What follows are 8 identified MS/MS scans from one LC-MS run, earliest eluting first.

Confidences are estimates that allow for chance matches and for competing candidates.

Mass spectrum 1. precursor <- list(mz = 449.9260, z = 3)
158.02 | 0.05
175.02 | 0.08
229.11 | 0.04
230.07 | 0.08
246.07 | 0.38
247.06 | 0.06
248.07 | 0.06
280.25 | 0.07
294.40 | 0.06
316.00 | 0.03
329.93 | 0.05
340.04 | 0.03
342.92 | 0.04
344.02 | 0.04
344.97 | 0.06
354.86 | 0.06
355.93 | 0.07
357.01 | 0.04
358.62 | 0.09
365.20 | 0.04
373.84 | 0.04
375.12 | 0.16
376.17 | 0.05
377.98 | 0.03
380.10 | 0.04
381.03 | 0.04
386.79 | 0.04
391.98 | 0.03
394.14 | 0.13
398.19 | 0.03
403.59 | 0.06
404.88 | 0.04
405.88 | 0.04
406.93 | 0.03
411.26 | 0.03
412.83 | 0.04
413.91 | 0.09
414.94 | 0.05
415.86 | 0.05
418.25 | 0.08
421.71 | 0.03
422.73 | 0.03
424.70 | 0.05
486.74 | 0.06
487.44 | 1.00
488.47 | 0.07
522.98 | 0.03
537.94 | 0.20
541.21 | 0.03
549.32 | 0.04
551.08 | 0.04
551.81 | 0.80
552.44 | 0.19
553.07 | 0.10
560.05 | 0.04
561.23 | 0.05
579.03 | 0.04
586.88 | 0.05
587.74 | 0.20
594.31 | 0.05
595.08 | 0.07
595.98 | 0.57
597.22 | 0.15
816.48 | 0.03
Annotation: [(175.02, "y1"), (246.07, "y2"), (375.12, "y3"), (376.17, "y3 13C"), (394.14, "b3^2"), (487.44, "b5^2"), (551.81, "b6^2"), (561.23, "y5"), (587.74, "b7^2")]
Rank 1: [TMT6plex]-K[TMT6plex]AEADEAR, firm, 99%
Calculated mass: 1346.7560 Da; Explained intensity: 44%; Neutral mass: 1346.756 Da

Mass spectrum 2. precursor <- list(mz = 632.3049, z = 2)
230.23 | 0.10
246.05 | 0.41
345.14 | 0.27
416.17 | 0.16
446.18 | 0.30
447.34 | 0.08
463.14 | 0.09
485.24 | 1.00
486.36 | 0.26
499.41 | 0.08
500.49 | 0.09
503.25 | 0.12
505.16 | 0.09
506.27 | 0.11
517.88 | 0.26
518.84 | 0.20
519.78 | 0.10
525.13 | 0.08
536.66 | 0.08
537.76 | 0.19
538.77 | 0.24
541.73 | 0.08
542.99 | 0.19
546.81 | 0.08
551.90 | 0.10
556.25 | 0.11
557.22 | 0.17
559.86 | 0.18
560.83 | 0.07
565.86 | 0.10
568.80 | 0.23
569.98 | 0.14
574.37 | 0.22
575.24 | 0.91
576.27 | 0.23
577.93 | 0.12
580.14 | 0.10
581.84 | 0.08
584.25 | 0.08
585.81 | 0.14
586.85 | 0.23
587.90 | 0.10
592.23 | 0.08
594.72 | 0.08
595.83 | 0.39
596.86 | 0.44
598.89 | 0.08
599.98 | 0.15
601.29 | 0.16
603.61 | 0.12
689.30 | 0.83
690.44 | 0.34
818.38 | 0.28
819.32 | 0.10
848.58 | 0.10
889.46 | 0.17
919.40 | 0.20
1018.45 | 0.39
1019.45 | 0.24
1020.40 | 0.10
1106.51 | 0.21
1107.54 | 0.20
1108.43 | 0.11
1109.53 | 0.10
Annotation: [(246.05, "y2"), (345.14, "b1"), (416.17, "b2"), (446.18, "y4"), (447.34, "y4 13C"), (485.24, "b3-H2O"), (486.36, "b3-H2O 13C"), (503.25, "b3"), (556.25, "b4-H2O"), (557.22, "y5-H2O or b4-NH3"), (574.37, "b4"), (575.24, "y5"), (576.27, "y5 13C"), (689.30, "b5"), (690.44, "b5 13C"), (818.38, "b6"), (819.32, "b6 13C"), (889.46, "b7"), (919.40, "y9"), (1018.45, "b8"), (1019.45, "b8 13C")]
Rank 1: [TMT6plex]-DASADEAEAR, firm, 99%
Calculated mass: 1262.5942 Da; Explained intensity: 53%; Neutral mass: 1262.595 Da

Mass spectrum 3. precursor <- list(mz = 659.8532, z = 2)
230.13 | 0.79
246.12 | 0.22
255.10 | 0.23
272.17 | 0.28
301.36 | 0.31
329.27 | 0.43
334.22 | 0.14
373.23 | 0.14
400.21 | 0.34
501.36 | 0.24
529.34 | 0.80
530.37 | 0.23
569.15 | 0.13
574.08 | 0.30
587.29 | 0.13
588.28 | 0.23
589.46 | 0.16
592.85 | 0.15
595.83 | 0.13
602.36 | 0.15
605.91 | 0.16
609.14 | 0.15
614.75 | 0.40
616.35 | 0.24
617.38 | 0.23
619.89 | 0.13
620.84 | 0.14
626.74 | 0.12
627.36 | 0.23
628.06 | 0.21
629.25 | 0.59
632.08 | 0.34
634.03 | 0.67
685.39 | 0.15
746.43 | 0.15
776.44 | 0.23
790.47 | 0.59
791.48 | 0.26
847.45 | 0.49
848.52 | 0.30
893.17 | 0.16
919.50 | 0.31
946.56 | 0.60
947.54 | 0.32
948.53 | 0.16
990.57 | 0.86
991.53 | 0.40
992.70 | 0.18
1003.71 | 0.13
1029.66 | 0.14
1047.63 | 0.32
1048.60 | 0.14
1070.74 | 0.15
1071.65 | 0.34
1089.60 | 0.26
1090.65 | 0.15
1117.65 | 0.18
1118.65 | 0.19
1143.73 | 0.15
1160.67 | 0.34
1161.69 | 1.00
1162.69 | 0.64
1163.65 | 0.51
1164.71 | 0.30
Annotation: [(272.17, "y2"), (301.36, "a1"), (329.27, "b1"), (373.23, "y3"), (400.21, "b2"), (501.36, "a3"), (529.34, "b3"), (530.37, "b3 13C"), (616.35, "b4"), (685.39, "y6-H2O"), (776.44, "b5"), (790.47, "y7"), (791.48, "y7 13C"), (847.45, "b6"), (848.52, "b6 13C"), (919.50, "y8"), (946.56, "b7"), (947.54, "b7 13C"), (990.57, "y9"), (991.53, "y9 13C"), (1029.66, "b8-H2O"), (1047.63, "b8"), (1048.60, "b8 13C")]
Rank 1: [TMT6plex]-VAESC[Carbamidomethyl]AVTPR, firm, 99%
Calculated mass: 1317.6914 Da; Explained intensity: 42%; Neutral mass: 1317.692 Da

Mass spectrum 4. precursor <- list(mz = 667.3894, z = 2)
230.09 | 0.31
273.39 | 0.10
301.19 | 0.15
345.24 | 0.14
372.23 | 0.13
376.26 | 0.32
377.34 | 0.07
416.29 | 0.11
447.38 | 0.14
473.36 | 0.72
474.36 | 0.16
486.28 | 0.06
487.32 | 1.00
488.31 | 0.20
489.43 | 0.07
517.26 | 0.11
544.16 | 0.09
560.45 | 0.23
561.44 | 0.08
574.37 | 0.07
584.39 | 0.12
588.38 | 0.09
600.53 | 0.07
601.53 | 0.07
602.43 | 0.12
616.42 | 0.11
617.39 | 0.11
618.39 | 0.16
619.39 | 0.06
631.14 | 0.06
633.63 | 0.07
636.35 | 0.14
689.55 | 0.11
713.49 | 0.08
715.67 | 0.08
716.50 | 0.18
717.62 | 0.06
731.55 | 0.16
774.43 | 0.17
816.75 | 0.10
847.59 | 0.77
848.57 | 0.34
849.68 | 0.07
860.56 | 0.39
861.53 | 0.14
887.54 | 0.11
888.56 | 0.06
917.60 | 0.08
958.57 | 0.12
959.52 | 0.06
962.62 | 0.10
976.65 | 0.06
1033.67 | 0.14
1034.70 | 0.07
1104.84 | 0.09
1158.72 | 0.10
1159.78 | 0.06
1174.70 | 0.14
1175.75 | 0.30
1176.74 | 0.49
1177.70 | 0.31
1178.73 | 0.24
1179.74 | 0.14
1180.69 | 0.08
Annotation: [(273.39, "a1"), (301.19, "b1"), (345.24, "y4^2"), (372.23, "b2"), (376.26, "y1"), (377.34, "y1 13C"), (447.38, "y2"), (487.32, "b3"), (488.31, "b3 13C"), (517.26, "y8^2"), (560.45, "y3"), (561.44, "y3 13C"), (689.55, "y4"), (774.43, "b6"), (847.59, "y6"), (848.57, "y6 13C"), (887.54, "b7"), (888.56, "b7 13C"), (958.57, "b8"), (959.52, "b8 13C"), (962.62, "y7"), (1033.67, "y8"), (1034.70, "y8 13C")]
Rank 1: [TMT6plex]-AADGTELAK[TMT6plex], firm, 99%
Calculated mass: 1332.7655 Da; Explained intensity: 44%; Neutral mass: 1332.764 Da

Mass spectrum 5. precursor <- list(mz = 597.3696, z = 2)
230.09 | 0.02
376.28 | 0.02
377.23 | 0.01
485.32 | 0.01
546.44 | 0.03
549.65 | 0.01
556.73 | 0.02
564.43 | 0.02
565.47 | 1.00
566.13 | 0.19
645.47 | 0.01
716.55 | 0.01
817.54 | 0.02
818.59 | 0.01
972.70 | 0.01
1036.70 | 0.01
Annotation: [(376.28, "y1"), (546.44, "y3")]
Rank 1: [TMT6plex]-M[Oxidation]TAVGIK[TMT6plex], good, 90%
Calculated mass: 1192.7255 Da; Explained intensity: 4%; Neutral mass: 1192.725 Da

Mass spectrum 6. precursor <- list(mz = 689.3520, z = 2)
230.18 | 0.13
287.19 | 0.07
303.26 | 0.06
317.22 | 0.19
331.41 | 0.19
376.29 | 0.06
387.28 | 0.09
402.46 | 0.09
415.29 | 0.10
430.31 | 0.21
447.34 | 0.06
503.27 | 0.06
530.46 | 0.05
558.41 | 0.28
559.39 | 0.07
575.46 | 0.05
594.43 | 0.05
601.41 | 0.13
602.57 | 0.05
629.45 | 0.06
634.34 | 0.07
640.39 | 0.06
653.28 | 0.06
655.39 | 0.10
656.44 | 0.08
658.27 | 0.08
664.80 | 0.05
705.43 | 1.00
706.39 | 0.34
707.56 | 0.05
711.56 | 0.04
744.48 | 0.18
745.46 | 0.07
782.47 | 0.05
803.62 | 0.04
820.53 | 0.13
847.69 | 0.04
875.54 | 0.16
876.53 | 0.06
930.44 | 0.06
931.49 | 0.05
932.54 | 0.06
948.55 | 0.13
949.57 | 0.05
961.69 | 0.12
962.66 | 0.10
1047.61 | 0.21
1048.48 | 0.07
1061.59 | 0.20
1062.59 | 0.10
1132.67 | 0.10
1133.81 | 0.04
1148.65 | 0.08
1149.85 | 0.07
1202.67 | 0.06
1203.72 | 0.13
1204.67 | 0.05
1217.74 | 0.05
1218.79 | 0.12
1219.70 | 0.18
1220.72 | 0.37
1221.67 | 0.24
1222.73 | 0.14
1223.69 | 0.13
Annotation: [(303.26, "a1"), (317.22, "y3"), (331.41, "b1"), (402.46, "a2"), (430.31, "b2"), (503.27, "y5"), (530.46, "a3"), (558.41, "b3"), (559.39, "b3 13C"), (634.34, "y6"), (655.39, "b4-H2O"), (705.43, "y7"), (706.39, "y7 13C"), (744.48, "b5"), (745.46, "b5 13C"), (820.53, "y8"), (875.54, "b6"), (876.53, "b6 13C"), (930.44, "y9-H2O"), (932.54, "b7"), (948.55, "y9"), (949.57, "y9 13C"), (1047.61, "y10"), (1048.48, "y10 13C"), (1061.59, "b8"), (1062.59, "b8 13C"), (1132.67, "b9"), (1133.81, "b9 13C"), (1203.72, "b10"), (1204.67, "b10 13C")]
Rank 1: [TMT6plex]-TVQDAMGEAAR, firm, 99%
Calculated mass: 1376.6921 Da; Explained intensity: 59%; Neutral mass: 1376.689 Da

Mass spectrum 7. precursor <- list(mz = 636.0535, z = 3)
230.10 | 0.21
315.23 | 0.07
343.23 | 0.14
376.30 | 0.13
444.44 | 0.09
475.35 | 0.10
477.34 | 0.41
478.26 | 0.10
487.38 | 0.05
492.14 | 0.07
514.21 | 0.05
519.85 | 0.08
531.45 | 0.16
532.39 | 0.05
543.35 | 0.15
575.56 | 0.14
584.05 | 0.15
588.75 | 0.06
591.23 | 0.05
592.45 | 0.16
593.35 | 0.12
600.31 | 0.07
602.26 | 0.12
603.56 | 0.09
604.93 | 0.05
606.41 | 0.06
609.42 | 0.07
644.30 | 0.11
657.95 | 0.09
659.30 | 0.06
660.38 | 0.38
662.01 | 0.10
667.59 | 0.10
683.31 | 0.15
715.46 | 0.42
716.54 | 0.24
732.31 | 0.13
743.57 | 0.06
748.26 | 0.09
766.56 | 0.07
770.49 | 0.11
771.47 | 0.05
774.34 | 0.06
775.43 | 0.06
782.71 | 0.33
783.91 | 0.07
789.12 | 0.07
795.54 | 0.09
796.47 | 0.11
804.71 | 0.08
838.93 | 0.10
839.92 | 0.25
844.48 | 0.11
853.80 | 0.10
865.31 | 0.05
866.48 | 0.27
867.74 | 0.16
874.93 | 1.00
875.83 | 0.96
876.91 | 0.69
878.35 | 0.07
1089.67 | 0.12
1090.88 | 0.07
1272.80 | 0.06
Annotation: [(315.23, "a1"), (343.23, "b1"), (376.30, "y1"), (444.44, "b2"), (475.35, "y4^2"), (477.34, "y2"), (478.26, "y2 13C"), (531.45, "b3"), (532.39, "b3 13C"), (575.56, "y6^2"), (592.45, "y3"), (657.95, "b8^2"), (660.38, "b4"), (715.46, "b9^2"), (732.31, "y9^2"), (782.71, "y10^2"), (844.48, "b6")]
Rank 1: [TMT6plex]-LTSEPSIK[TMT6plex]DTK[TMT6plex], firm, 99%
Calculated mass: 1905.1391 Da; Explained intensity: 30%; Neutral mass: 1905.139 Da

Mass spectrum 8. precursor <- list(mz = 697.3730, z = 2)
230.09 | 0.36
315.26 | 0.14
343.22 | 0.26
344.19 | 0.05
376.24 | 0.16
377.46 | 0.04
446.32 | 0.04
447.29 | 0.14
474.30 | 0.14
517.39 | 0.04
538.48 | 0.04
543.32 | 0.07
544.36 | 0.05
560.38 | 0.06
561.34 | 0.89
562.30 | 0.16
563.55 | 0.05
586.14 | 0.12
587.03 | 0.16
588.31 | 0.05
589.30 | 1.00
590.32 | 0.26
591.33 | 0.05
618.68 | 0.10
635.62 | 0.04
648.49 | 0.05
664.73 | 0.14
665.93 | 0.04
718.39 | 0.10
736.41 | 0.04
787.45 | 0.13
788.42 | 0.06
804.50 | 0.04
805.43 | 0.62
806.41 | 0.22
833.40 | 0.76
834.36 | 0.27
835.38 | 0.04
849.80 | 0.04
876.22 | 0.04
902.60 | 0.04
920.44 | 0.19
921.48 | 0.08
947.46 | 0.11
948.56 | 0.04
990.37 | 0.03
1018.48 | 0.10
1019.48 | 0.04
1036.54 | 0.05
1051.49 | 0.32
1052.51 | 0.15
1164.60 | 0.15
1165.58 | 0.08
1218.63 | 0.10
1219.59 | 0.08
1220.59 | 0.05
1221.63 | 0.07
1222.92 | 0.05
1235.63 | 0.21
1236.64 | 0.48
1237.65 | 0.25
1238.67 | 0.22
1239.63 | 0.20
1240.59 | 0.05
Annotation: [(315.26, "a1"), (343.22, "b1"), (376.24, "y1"), (446.32, "a2"), (447.29, "y2"), (474.30, "b2"), (543.32, "y3-H2O"), (561.34, "y3 or a3"), (589.30, "b3"), (590.32, "b3 13C"), (718.39, "b4"), (787.45, "y5-H2O"), (805.43, "y5"), (806.41, "y5 13C"), (833.40, "b5"), (834.36, "b5 13C"), (920.44, "y6"), (921.48, "y6 13C"), (947.46, "b6"), (948.56, "b6 13C"), (990.37, "a7"), (1018.48, "b7"), (1019.48, "b7 13C"), (1051.49, "y7"), (1052.51, "y7 13C")]
Rank 1: [TMT6plex]-LMDEDNAK[TMT6plex], firm, 99%
Calculated mass: 1392.7325 Da; Explained intensity: 62%; Neutral mass: 1392.731 Da

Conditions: Sample organism: Pelagomonas calceolata. Recorded for this sample: strain: CCMP1756; material: cells; medium: Aquil synthetic seawater; mixed conditions: iron replete, deplete and resupply at high and low light, day and night, plus pooled reference; fraction: 3. The enzyme used for digestion was trypsin. Instrument = LTQ Orbitrap Velos; fragmentation = CID. Fragment masses are of low resolution, good to about 0.5 m/z.